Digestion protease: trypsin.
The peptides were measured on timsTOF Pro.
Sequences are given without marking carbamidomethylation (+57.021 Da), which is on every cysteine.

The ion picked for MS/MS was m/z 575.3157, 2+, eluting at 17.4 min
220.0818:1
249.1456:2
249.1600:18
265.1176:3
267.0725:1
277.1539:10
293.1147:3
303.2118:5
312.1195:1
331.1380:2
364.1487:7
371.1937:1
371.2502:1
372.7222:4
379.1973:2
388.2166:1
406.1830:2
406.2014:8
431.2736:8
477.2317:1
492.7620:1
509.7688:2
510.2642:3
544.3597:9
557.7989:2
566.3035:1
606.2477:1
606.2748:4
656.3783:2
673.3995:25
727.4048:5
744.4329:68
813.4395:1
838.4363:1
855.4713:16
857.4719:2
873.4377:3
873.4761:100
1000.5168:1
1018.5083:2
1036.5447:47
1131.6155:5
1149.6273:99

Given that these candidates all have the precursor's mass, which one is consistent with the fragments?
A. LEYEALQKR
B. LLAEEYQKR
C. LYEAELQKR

C

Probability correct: 99%
Explained peaks:
y7 873.4761
parent 1149.6273
y6 744.4329
y8 1036.5447
y5 673.3995
a2 249.1600
y7-H2O 855.4713
b2 277.1539
y4 544.3597
y3 431.2736
b3 406.2014
internal YEA 364.1487
y6-NH3 727.4048
y2 303.2118
y6^2 372.7222
b5 606.2748
internal YE 293.1147
internal YE-CO 265.1176
y8-NH3^2 510.2642
y5-NH3 656.3783
y8-H2O^2 509.7688
b4 477.2317
parent-H2O^2 566.3035
internal ELQ 371.1937